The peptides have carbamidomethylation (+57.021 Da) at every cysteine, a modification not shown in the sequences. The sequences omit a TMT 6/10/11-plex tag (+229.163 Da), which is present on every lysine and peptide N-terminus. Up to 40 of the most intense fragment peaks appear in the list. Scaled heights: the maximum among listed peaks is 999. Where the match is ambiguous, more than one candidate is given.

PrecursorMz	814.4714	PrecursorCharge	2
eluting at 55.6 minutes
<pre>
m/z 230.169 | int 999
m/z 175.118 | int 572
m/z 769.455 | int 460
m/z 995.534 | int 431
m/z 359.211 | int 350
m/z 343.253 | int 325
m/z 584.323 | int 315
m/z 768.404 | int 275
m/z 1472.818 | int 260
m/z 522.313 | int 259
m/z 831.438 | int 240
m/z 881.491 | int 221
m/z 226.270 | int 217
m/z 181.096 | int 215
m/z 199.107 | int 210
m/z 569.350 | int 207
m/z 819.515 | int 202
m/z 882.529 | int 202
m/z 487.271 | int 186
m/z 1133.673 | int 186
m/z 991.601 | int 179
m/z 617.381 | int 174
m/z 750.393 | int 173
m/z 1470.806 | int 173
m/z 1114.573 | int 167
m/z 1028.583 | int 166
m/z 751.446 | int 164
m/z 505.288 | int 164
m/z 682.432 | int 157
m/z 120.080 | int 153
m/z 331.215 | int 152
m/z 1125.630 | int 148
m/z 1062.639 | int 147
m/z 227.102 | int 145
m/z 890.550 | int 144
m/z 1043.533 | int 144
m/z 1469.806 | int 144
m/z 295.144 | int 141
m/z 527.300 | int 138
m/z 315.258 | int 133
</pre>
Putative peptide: EQLSGSPWILLR
Reliability: high, 99%
Chemical formula: C72[13C]4H123N18[15N]O20 | Error: -0.8 ppm | Matched intensity: 30% | Bond coverage: 6 of 11 | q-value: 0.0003 | Source protein: Mixed lineage kinase domain-like protein (MLKL, Q8NB16) | Location: 199-210 | Observed mass: 1626.928 Da | Residues whose order the peaks leave open: S4-S6, P7-W8
Fragment ions:
<pre>
m/z 230.169 | int 999 | ann cleaved tag
m/z 175.118 | int 572 | ann y1
m/z 769.455 | int 460 | ann none
m/z 995.534 | int 431 | ann none
m/z 359.211 | int 350 | ann b1
m/z 343.253 | int 325 | ann none
m/z 584.323 | int 315 | ann none
m/z 768.404 | int 275 | ann none
m/z 1472.818 | int 260 | ann none
m/z 522.313 | int 259 | ann none
m/z 831.438 | int 240 | ann b6
m/z 881.491 | int 221 | ann none
m/z 226.270 | int 217 | ann none
m/z 181.096 | int 215 | ann none
m/z 199.107 | int 210 | ann none
m/z 569.350 | int 207 | ann none
m/z 819.515 | int 202 | ann none
m/z 882.529 | int 202 | ann none
m/z 487.271 | int 186 | ann b2
m/z 1133.673 | int 186 | ann none
m/z 991.601 | int 179 | ann none
m/z 617.381 | int 174 | ann none
m/z 750.393 | int 173 | ann none
m/z 1470.806 | int 173 | ann none
m/z 1114.573 | int 167 | ann b8
m/z 1028.583 | int 166 | ann y9
m/z 751.446 | int 164 | ann none
m/z 505.288 | int 164 | ann none
m/z 682.432 | int 157 | ann none
m/z 120.080 | int 153 | ann none
m/z 331.215 | int 152 | ann a1
m/z 1125.630 | int 148 | ann none
m/z 1062.639 | int 147 | ann none
m/z 227.102 | int 145 | ann none
m/z 890.550 | int 144 | ann none
m/z 1043.533 | int 144 | ann none
m/z 1469.806 | int 144 | ann none
m/z 295.144 | int 141 | ann none
m/z 527.300 | int 138 | ann none
m/z 315.258 | int 133 | ann none
</pre>

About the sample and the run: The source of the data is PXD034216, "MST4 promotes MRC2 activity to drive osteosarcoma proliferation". The specimen is from Homo sapiens. Sample conditions: strain: SaOS-2; material: osteosarcoma cells; tmt mix: MST4 overexpression and empty vector control, three replicates each. Digested with trypsin. The measurements used Orbitrap Fusion as the mass spectrometer and HCD for fragmentation.